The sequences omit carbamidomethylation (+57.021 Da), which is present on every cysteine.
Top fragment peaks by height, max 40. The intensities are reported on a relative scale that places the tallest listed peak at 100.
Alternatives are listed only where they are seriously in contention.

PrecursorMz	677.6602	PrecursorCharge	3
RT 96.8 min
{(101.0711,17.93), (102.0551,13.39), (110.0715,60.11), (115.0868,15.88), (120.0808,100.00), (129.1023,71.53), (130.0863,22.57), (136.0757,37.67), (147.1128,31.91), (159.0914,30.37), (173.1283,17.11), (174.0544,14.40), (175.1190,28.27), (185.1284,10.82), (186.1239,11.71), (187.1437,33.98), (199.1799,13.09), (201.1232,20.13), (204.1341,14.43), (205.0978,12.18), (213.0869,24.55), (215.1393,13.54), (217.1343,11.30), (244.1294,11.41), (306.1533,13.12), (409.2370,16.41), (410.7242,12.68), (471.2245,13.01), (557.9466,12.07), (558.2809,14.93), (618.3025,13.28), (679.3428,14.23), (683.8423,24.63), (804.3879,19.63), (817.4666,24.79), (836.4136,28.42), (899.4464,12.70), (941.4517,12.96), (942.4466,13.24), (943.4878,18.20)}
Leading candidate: FPDPAHPNTLHWVDEAGK, fairly high
Mods: none; Formula: C93H131N25O27; Precursor error: -2.9 ppm; From protein: Transferrin receptor protein 2 (TFR2, Q9UP52); Organism: Homo sapiens; Observed mass: 2029.959 Da; Residues whose order the peaks leave open: P2-D3, P4-H6, P7-L10, V13-A16
Matched peaks:
102.0551: imm E
110.0715: imm H
120.0808: imm F
129.1023: y1-18
130.0863: y1-17
147.1128: y1
159.0914: imm W
186.1239: y2-18
187.1437: int(TL-28)
204.1341: y2
213.0869: int(PD)
215.1393: int(TL)
217.1343: a2
306.1533: int(PAH)
471.2245: y8^2
557.9466: y15^3
558.2809: y15^3 iso1
618.3025: y6
683.8423: y12^2
804.3879: y7
836.4136: y15^2
941.4517: y8
942.4466: y17^2

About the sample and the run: In terms of species, the sample is from Homo sapiens. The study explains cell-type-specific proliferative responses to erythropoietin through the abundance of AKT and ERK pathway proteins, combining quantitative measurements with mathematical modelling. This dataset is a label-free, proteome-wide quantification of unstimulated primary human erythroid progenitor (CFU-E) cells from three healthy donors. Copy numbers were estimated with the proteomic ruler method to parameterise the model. How were the ions fragmented? By HCD.